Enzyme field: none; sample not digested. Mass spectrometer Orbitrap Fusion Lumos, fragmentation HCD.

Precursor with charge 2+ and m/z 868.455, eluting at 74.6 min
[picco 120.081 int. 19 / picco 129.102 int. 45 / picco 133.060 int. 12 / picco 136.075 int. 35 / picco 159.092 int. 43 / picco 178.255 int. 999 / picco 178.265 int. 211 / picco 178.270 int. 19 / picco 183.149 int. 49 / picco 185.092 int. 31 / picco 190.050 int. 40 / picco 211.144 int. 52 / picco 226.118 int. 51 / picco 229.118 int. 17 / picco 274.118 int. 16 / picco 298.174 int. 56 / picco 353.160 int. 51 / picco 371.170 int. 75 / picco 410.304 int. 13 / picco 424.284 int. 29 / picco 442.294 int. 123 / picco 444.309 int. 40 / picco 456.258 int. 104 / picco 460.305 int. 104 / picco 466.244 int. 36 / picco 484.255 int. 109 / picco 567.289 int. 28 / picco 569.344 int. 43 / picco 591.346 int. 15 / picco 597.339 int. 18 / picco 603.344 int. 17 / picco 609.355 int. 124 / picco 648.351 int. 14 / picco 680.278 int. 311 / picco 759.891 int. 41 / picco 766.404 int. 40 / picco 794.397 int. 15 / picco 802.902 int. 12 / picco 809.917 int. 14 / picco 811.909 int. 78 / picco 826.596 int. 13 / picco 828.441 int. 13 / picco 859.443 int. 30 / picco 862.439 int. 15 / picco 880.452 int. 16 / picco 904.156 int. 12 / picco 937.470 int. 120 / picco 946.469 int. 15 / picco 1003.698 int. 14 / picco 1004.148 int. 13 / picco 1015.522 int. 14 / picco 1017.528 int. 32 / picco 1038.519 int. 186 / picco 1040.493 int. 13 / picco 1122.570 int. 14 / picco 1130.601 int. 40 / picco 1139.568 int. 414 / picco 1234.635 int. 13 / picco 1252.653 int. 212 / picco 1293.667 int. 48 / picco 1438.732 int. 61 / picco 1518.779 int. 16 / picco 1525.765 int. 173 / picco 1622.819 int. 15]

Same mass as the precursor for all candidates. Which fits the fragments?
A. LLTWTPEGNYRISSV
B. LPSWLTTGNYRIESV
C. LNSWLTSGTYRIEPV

Candidate B.

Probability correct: 0.98
Fragment annotation: 1139.568: y10 | 1252.653: y11 | 1038.519: y9 | 1525.765: y13 | 937.470: y8 | 484.255: b4 | 456.258: a4 | 811.909: y14²⁺ | 371.170: internal-PSW | 1438.732: y12 | 298.174: b3 | 211.144: b2 | 353.160: internal-PSW-H2O | 183.149: a2 | 159.092: immonium W | 569.344: a5 | 766.404: y6 | 466.244: b4-H2O | 136.075: immonium Y | 859.443: precursor-H2O²⁺ | 597.339: b5 | 603.344: y5 | 880.452: y7 | 1622.819: y14 | 862.439: y7-H2O | 809.917: b14²⁺ | 1234.635: y11-H2O | 802.902: y14-H2O²⁺